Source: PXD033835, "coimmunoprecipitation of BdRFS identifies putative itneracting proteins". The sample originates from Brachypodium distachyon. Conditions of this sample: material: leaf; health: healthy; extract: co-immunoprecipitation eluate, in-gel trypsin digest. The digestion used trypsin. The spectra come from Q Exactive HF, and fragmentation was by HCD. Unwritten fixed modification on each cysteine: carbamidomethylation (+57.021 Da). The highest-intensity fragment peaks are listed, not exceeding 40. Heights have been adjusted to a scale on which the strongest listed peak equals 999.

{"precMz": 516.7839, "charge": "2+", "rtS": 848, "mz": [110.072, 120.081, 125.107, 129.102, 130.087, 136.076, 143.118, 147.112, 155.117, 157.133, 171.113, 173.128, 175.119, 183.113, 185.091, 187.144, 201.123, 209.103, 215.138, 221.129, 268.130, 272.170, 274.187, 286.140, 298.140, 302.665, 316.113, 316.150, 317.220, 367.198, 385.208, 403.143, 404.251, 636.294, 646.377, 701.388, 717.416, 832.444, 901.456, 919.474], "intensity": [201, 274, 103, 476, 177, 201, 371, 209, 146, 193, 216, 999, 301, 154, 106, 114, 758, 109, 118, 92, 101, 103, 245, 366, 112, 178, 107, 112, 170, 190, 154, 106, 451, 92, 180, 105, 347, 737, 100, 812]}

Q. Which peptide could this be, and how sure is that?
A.
#1 LSDAEISGLK (very strong, 99%)

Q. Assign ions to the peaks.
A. y1-H2O = 129.102, y1-NH3 = 130.087, internal GL-CO = 143.118, y1 = 147.112, internal GL = 171.113, a2 = 173.128, b2-H2O = 183.113, b2 = 201.123, b3-H2O = 298.140, internal DAE = 316.113, b3 = 316.150, y3 = 317.220, internal SDAE = 403.143, y4 = 404.251, y6 = 646.377, y7 = 717.416, y8 = 832.444, y9-H2O = 901.456, y9 = 919.474